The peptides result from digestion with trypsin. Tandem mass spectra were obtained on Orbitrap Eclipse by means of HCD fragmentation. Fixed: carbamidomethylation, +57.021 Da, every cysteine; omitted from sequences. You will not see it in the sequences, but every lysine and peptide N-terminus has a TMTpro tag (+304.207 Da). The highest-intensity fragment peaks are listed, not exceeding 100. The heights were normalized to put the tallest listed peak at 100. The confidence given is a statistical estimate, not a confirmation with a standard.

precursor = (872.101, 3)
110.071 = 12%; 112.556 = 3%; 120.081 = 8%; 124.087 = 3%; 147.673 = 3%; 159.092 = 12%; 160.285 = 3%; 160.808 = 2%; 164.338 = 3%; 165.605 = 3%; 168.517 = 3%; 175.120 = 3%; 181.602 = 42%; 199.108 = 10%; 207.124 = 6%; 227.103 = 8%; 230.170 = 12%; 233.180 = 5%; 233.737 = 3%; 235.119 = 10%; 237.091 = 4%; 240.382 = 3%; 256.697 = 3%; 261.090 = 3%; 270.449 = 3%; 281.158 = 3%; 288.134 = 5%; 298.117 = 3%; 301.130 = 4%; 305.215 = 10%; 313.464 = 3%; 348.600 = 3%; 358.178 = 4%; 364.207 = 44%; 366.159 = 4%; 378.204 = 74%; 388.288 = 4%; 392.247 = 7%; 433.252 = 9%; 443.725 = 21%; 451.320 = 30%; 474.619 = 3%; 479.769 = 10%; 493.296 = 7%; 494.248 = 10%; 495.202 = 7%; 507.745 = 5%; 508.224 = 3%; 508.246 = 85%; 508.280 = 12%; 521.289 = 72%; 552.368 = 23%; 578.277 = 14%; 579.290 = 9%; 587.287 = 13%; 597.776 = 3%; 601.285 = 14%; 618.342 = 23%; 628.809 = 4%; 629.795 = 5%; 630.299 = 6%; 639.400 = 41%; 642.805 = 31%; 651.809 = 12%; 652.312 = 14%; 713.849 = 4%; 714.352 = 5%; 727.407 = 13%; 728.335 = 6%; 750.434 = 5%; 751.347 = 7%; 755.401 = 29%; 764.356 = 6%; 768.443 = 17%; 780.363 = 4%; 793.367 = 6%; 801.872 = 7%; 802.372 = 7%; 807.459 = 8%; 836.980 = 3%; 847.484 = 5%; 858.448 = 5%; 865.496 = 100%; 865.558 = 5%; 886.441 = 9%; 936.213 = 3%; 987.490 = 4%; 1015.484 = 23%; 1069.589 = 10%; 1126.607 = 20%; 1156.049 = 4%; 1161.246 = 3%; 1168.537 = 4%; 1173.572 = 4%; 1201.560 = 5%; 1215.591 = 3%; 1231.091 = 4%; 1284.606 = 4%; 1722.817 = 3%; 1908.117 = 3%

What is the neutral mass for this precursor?
2613.281 Da, obtained as 3 × (m/z − 1.00728).

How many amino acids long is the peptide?
17 residues in total.

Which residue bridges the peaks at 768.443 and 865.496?
Spacing 97.053 -> proline (P), residue mass 97.053.

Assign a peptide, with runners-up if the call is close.
SEPHMEWTWGGFPESTK (firm)

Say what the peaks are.
110.071 -> imm H, 120.081 -> imm F, 159.092 -> imm W, 199.108 -> EP-CO internal, 207.124 -> PH-CO internal, 227.103 -> EP internal, 235.119 -> PH internal, 261.090 -> ME internal, 288.134 -> WT internal, 301.130 -> WGG internal, 305.215 -> cleaved tag, 366.159 -> PHM internal, 378.204 -> b4++, 392.247 -> b1, 433.252 -> y5++, 443.725 -> b5++, 451.320 -> y1, 493.296 -> a2, 495.202 -> EPHM internal, 508.246 -> b6++, 521.289 -> b2, 552.368 -> y2, 601.285 -> b7++, 618.342 -> b3, 639.400 -> y3, 642.805 -> b8-H2O++, 651.809 -> b8++, 652.312 -> b8++ iso1, 727.407 -> a4, 750.434 -> y4-H2O, 755.401 -> b4, 764.356 -> b10-H2O++, 768.443 -> y4, 801.872 -> b11++, 802.372 -> b11++ iso1, 847.484 -> y5-H2O, 858.448 -> a5, 865.496 -> y5, 886.441 -> b5, 987.490 -> a6, 1015.484 -> b6, 1069.589 -> y7, 1126.607 -> y8, 1173.572 -> a7, 1201.560 -> b7, 1284.606 -> b8-H2O

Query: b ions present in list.
b1, b2, b3, b4, b5, b6, b7, b8 and b11.

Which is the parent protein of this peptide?
Phosphatidate phosphatase LPIN2 (Lpin2, Q99PI5), residues 258 to 274.